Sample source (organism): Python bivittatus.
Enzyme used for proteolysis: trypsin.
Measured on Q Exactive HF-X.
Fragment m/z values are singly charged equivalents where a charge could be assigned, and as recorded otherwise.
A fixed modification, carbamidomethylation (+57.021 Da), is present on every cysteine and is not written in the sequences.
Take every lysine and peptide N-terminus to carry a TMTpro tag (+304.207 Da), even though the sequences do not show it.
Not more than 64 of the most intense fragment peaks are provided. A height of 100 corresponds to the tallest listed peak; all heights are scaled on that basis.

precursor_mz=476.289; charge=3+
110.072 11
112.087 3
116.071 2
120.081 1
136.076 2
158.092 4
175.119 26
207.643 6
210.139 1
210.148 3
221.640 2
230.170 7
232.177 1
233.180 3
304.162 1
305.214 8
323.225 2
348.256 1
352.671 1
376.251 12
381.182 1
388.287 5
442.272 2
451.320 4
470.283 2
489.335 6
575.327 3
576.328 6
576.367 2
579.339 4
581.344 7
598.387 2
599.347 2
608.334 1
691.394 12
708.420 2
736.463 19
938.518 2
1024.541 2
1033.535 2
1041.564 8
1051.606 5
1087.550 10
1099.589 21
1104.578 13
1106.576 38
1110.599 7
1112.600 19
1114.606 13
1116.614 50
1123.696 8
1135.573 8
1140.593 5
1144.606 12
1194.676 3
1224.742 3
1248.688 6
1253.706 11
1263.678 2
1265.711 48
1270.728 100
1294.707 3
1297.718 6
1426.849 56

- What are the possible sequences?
  ALSDKER (confidence 99%)

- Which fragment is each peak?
  1426.849 [p], 175.119 [y1], 736.463 [y3], 376.251 [b1], 691.394 [b4], 1123.696 [b5], 305.214 [tag ion], 489.335 [b2], 1051.606 [y6], 158.092 [y1-NH3], 112.087 [imm. R-NH3], 576.367 [b3], 938.518 [y5], 470.283 [p-H2O+++], 348.256 [a1], 304.162 [y2]

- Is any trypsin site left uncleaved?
  Cleavage did not occur after K5; the total is 1.